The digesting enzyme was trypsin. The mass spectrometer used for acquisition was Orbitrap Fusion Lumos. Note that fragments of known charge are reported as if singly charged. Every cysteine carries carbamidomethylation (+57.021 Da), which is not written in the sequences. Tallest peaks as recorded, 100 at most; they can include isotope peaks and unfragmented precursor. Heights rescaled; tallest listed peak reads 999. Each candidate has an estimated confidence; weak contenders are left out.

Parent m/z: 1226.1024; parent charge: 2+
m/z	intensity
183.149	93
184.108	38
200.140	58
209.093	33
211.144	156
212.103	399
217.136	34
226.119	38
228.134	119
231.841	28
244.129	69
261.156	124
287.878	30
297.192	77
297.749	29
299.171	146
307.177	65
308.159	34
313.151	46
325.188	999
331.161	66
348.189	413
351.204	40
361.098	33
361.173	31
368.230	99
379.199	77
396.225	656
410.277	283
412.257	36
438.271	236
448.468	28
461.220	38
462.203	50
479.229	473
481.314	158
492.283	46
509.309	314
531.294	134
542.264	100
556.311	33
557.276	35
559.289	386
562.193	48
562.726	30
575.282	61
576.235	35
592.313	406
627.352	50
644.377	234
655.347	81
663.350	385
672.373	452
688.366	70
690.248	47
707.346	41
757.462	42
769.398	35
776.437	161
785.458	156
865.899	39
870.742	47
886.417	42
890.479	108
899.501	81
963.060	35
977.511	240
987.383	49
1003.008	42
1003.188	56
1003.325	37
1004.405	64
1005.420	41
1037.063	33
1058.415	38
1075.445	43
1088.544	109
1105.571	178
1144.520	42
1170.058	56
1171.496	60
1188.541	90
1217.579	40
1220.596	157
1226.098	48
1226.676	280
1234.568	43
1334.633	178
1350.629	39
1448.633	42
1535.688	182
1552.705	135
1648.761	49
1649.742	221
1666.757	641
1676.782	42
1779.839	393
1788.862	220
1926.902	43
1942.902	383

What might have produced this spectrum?
- IPNLAYINW(diox)NDQSNLALMSNK - 90%

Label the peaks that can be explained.
mz,ion
183.149,a2+
184.108,int. PN-CO
200.140,int. NL-CO
211.144,b2+
212.103,int. PN
228.134,int. NL
244.129,y2-NH3+
261.156,y2+
297.192,a3+
299.171,int. NLA
307.177,b3-H2O+
308.159,b3-NH3+
325.188,b3+
331.161,y3-NH3+
348.189,y3+
396.225,int. PNLA
410.277,a4+
412.257,int. NLAL
438.271,b4+
461.220,y4-H2O+
462.203,y4-NH3+
479.229,y4+
481.314,a5+
492.283,b5-NH3+
509.309,b5+
559.289,int. PNLAY
562.193,int. NW(diox)ND
575.282,y5-NH3+
592.313,y5+
644.377,a6+
655.347,b6-NH3+
663.350,y6+
672.373,b6+
757.462,a7+
776.437,y7+
785.458,b7+
890.479,y8+
899.501,b8+
977.511,y9+
1088.544,y10-NH3+
1105.571,y10+
1220.596,y11+
1226.098,p++
1334.633,y12+
1535.688,y13-NH3+
1552.705,y13+
1666.757,y14+
1779.839,y15+
1788.862,b15+
1942.902,y16+

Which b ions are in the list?
b2, b3, b4, b5, b6, b7, b8 and b15.

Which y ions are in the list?
y2, y3, y4, y5, y6, y7, y8, y9, y10, y11, y12, y13, y14, y15 and y16.